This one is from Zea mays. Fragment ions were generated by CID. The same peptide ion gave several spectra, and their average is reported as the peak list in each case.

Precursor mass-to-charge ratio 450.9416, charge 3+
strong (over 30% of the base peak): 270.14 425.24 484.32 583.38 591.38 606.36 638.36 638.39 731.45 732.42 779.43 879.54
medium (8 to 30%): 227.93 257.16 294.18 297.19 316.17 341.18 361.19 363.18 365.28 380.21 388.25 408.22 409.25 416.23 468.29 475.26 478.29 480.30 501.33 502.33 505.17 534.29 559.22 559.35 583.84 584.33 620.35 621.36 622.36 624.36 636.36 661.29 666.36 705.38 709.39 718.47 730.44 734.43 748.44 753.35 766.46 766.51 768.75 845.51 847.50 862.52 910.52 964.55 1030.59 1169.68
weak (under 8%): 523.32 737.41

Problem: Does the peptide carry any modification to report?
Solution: The answer is no.

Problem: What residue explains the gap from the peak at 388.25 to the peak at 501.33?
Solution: A residue mass of 113.08, that of leucine or isoleucine (L/I), matches the observed gap of 113.08.

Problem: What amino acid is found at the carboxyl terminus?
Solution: It is lysine (K).

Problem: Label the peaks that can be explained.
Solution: y3+ +LQK at 388.25; y4+ +L at 501.33; y5+ +H at 638.39; y6+ +Q at 766.46; y7+ +L at 879.54; y10++ +SSI at 583.84; y2-H2O+ at 257.16; y4-NH3+ at 484.32; y5-NH3+ at 621.36; y7-NH3+ at 862.52; b4-H2O+ at 341.18; y10++ M+1 at 584.33

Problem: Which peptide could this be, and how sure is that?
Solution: LASSILQHLLQK [99%]

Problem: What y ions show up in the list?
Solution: y3, y4, y5, y6, y7 and y10.

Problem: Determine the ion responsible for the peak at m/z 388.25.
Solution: The m/z 388.25 peak is y3+, meaning the last 3 residues (LQK), charge 1+.